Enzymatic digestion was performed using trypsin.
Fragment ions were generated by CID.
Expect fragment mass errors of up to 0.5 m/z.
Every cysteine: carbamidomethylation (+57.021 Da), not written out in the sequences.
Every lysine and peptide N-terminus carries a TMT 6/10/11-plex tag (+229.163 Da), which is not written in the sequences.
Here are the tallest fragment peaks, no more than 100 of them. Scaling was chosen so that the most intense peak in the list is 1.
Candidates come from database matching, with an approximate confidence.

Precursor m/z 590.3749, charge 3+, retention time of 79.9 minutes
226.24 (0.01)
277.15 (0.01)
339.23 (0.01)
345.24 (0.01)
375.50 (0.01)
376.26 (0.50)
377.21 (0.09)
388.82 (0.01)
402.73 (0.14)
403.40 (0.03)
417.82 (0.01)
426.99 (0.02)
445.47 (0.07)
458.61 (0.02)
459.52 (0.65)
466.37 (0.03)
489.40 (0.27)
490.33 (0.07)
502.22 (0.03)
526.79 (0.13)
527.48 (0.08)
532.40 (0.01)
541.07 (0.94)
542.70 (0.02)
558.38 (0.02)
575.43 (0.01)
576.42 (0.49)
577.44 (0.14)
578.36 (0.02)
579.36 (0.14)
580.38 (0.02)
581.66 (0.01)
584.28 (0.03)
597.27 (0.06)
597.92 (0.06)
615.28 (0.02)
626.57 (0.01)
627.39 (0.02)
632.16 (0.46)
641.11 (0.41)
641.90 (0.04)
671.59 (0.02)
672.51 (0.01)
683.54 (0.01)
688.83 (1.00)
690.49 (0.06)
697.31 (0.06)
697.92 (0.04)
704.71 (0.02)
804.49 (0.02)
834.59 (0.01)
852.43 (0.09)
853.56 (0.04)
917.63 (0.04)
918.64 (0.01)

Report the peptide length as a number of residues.
Number of residues: 12.

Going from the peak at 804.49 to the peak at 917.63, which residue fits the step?
The observed gap, 113.14, agrees with the residue mass of leucine or isoleucine (L/I), 113.08.

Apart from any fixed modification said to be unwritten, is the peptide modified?
No, there is none to report.

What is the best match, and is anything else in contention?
{"VHIPGAIYLSIK": "almost certain"}

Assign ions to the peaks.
{"376.26": "y_1", "377.21": "y_1 isotope", "402.73": "b_6(2+)", "426.99": "y_5(2+)", "459.52": "b_7(2+)", "466.37": "b_2", "489.40": "y_2", "490.33": "y_2 isotope", "541.07": "b_8(2+)", "558.38": "y_3-H2O", "576.42": "y_3", "577.44": "y_3 isotope", "579.36": "b_3", "580.38": "b_3 isotope", "632.16": "b_10-H2O(2+)", "641.11": "b_10(2+)", "697.92": "b_11(2+)", "804.49": "b_6", "852.43": "y_5", "853.56": "y_5 isotope", "917.63": "b_7", "918.64": "b_7 isotope"}